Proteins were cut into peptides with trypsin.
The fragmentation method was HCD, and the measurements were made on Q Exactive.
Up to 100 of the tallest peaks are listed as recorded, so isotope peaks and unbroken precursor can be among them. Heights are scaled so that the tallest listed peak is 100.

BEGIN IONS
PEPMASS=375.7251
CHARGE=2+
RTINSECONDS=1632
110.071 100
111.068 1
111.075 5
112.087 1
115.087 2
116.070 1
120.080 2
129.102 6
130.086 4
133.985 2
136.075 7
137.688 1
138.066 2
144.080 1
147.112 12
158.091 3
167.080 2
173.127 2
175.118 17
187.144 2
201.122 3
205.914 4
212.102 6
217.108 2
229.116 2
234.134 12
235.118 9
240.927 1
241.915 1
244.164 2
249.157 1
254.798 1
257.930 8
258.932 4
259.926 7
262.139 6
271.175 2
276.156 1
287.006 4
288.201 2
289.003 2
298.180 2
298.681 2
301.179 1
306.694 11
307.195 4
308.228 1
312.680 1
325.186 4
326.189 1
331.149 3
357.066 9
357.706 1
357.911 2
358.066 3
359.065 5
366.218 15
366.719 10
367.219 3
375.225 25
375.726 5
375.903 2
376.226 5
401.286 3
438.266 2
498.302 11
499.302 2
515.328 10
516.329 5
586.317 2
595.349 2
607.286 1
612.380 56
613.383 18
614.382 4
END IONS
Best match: HPGLLGR via the M+1 peak - 0.70
Measured neutral mass: 749.436 Da (M+1 peak)
Ions assigned: 175.118 is y1, 515.328 is y5, 612.380 is y6, 306.694 is y6++, 235.118 is b2, 158.091 is y1-NH3, 498.302 is y5-NH3, 595.349 is y6-NH3, 298.180 is y6-NH3++, 217.108 is b2-H2O, 366.218 is precursor-H2O++, 375.225 is precursor++, 438.266 is PGLLG internal, 110.071 is H immonium, 112.087 is R-NH3 immonium, 111.075 is H immonium isotope, 298.681 is y6-NH3++ isotope, 307.195 is y6++ isotope, 366.719 is precursor-H2O++ isotope, 367.219 is precursor-H2O++ 2nd isotope, 375.726 is precursor++ isotope, 376.226 is precursor++ 2nd isotope, 499.302 is y5-NH3 isotope, 516.329 is y5 isotope, 613.383 is y6 isotope, 614.382 is y6 2nd isotope